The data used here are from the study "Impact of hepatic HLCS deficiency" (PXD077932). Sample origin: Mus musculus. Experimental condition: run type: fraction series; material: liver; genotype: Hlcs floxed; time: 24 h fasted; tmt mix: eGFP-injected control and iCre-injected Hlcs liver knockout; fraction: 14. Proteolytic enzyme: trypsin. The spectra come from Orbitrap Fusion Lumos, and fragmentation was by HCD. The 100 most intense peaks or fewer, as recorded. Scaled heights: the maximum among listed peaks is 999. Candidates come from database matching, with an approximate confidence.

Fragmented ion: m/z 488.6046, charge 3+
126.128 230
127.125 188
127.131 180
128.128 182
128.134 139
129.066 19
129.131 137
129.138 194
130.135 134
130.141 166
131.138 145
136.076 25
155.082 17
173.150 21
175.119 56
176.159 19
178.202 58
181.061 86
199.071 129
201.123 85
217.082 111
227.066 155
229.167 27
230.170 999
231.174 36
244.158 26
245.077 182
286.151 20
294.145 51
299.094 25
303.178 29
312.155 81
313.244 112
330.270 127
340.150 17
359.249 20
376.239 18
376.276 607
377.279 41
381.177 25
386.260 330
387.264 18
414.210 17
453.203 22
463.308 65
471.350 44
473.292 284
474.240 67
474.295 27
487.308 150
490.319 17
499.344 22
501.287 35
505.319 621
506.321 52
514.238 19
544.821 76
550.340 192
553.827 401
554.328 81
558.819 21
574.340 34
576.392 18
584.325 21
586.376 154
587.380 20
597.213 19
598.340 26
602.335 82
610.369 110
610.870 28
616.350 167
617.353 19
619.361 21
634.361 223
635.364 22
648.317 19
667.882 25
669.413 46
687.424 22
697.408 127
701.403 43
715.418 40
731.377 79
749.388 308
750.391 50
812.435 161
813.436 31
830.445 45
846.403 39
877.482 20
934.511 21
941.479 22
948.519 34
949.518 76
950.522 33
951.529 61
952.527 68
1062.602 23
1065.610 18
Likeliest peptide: EDIK(+229.16)DEEK(+229.16)
Est. probability: 99%
Modifications: a TMT 6/10/11-plex tag on K4 and a TMT 6/10/11-plex tag on K8 | Elemental formula: C57[13C]8H108N12[15N]2O23 | Mass error: -0.1 ppm | Cleavages seen: 7 of 7 | Neutral mass: 1462.792 Da
Fragment assignments: {"376.276": "y1+", "505.319": "y2+", "634.361": "y3+", "749.388": "y4+", "553.827": "y5++", "610.369": "y6++", "667.882": "y7++", "245.077": "b2+", "715.418": "b4+", "830.445": "b5+", "359.249": "y1-NH3+", "487.308": "y2-H2O+", "244.158": "y2-H2O++", "616.350": "y3-H2O+", "731.377": "y4-H2O+", "544.821": "y5-H2O++", "227.066": "b2-H2O+", "340.150": "b3-H2O+", "697.408": "b4-H2O+", "812.435": "b5-H2O+", "941.479": "b6-H2O+", "217.082": "a2+", "687.424": "a4+", "471.350": "int IK(+229.16)", "473.292": "int K(+229.16)D", "584.325": "int K(+229.16)DE-H2O", "586.376": "int DIK(+229.16)", "602.335": "int K(+229.16)DE", "701.403": "int DIK(+229.16)D", "230.170": "cleaved tag", "126.128": "tag reporter", "127.125": "tag reporter", "127.131": "tag reporter", "128.128": "tag reporter", "128.134": "tag reporter", "129.131": "tag reporter", "129.138": "tag reporter", "130.135": "tag reporter", "130.141": "tag reporter", "131.138": "tag reporter", "231.174": "cleaved tag M+1", "377.279": "y1+ M+1", "474.295": "int K(+229.16)D M+1", "506.321": "y2+ M+1", "554.328": "y5++ M+1", "587.380": "int DIK(+229.16) M+1", "610.870": "y6++ M+1", "617.353": "y3-H2O+ M+1", "635.364": "y3+ M+1", "750.391": "y4+ M+1", "813.436": "b5-H2O+ M+1"}